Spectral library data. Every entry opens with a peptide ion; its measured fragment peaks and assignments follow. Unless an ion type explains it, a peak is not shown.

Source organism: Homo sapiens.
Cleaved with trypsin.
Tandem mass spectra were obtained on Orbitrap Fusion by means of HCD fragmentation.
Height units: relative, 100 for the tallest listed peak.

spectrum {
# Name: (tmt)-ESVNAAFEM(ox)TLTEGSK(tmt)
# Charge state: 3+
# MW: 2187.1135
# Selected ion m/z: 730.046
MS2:
120.08 | 30 immonium F; 230.17 | 33 cleaved tag; 277.08 | 7 EM(ox) internal; 277.12 | 9 FE internal; 376.28 | 41 y_1; 463.31 | 23 y_2; 520.33 | 72 y_3; 545.31 | 7 b_3; 631.36 | 7 y_4-18; 649.37 | 41 y_4
659.36 | 23 b_4; 724.05 | 8 prec-18^3; 732.41 | 12 y_5-18; 750.42 | 87 y_5; 801.43 | 100 b_6; 863.51 | 21 y_6; 920.50 | 7 a_7; 948.50 | 50 b_7; 964.55 | 13 y_7; 1077.54 | 47 b_8
}
Assignment confidence: confident

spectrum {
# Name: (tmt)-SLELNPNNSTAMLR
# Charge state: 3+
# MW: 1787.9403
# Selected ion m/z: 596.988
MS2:
230.17 | 100 cleaved tag; 430.29 | 20 b_2; 559.33 | 84 b_3; 591.33 | 25 y_5; 672.41 | 57 b_4; 678.36 | 25 y_6; 786.46 | 80 b_5; 792.40 | 40 y_7; 906.45 | 26 y_8; 1003.50 | 30 y_9
}
Assignment confidence: confident

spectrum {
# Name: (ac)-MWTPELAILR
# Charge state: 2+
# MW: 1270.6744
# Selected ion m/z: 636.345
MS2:
146.06 | 4 a_1; 159.09 | 50 immonium W; 174.06 | 4 b_1; 175.12 | 8 y_1; 199.11 | 3 TP internal; 227.10 | 7 PE internal; 260.14 | 5 WT-28 internal; 288.13 | 5 WT internal; 340.19 | 4 PEL internal; 360.14 | 9 b_2
406.25 | 11 y_7^2; 411.22 | 5 PELA internal; 472.33 | 8 y_4; 585.41 | 16 y_5; 714.45 | 10 y_6; 811.50 | 100 y_7; 912.55 | 18 y_8; 1098.63 | 4 y_9
}
Assignment confidence: confident

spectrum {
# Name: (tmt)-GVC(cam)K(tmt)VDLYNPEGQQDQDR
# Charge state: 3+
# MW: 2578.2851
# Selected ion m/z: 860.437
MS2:
175.12 | 25 y_1; 230.17 | 15 cleaved tag; 386.26 | 4 b_2; 418.20 | 26 y_3; 452.28 | 6 b_4^2; 501.81 | 6 b_5^2; 536.74 | 9 y_9^2; 559.33 | 100 b_6^2; 615.87 | 20 b_7^2; 661.29 | 4 y_5
697.40 | 22 b_8^2; 754.42 | 51 b_9^2; 846.37 | 25 y_7; 854.43 | 7 prec-18^3; 854.76 | 28 prec-17^3; 867.47 | 11 b_11^2; 975.41 | 7 y_8; 1055.45 | 4 y_9-17; 1072.47 | 46 y_9; 1081.55 | 8 b_15^2
1117.65 | 7 b_6; 1169.48 | 4 y_10-17; 1186.51 | 16 y_10; 1203.09 | 7 b_17^2; 1349.57 | 9 y_11; 1393.80 | 4 b_8; 1462.66 | 24 y_12; 1507.84 | 7 b_9; 1577.67 | 4 y_13
}
Assignment confidence: confident